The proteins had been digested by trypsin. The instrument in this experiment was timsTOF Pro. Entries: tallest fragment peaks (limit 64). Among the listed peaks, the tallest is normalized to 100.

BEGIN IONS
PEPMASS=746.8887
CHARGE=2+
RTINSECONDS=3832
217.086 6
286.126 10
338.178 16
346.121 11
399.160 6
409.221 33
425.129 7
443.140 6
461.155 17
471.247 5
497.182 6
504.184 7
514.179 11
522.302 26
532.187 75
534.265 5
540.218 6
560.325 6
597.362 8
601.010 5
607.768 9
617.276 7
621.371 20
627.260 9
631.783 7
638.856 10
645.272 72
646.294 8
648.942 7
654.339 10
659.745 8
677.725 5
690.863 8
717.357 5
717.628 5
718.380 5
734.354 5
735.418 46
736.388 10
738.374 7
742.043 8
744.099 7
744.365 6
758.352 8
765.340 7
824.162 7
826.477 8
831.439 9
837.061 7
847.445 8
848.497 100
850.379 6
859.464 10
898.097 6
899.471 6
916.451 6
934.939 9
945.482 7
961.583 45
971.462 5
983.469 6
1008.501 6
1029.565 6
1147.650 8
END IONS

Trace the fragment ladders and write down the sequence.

Precursor (2+) at m/z 746.8887: neutral mass 1491.763 Da.

Here is the y series, read from the C-terminus and starting from water plus a proton (19.018):
y2 338.178: +319.160 = a gap that fits R + Y (order open)
y3 409.221: +71.043 = A
y4 522.302: +113.081 = L/I
y5 621.371: +99.069 = V
y6 735.418: +114.047 = N
y7 848.497: +113.079 = L/I
y8 961.583: +113.086 = L/I
y? 1147.650: +186.067 = a gap that fits W, or A + D, or E + G (order open)
MH+ exceeds the last y ion by 345.12, corresponding to an unassigned stretch

b ions: N-terminus first, starting mass one proton (1.007):
b? 346.121: +345.114 = an unassigned stretch
b? 461.155: +115.034 = D
b? 532.187: +71.032 = A
b? 645.272: +113.085 = L/I
b? 758.352: +113.080 = L/I
b? 971.462: +213.110 = a gap that fits G + R, or N + V (order open)

Combined: <345.114>DALLNVLA<319.160>. These steps give only the mass of each gap. Read L as L or I.

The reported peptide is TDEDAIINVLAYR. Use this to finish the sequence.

TDE accounts for the 345.114 gap (calc. 345.117).
YR accounts for the 319.160 gap (calc. 319.164).
Calculated mass 1491.757 Da; observed 1491.763 Da.

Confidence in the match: very strong
Marked peaks: 338.18 (y2); 346.12 (b3); 409.22 (y3); 443.14 (b4-H2O); 461.16 (b4); 514.18 (b5-H2O); 522.30 (y4); 532.19 (b5); 617.28 (a6); 621.37 (y5); 627.26 (b6-H2O); 638.86 (y11^2); 645.27 (b6); 718.38 (y6-NH3); 735.42 (y6); 738.37 (p-NH3^2); 758.35 (b7); 848.50 (y7); 961.58 (y8); 971.46 (b9); 1147.65 (y10)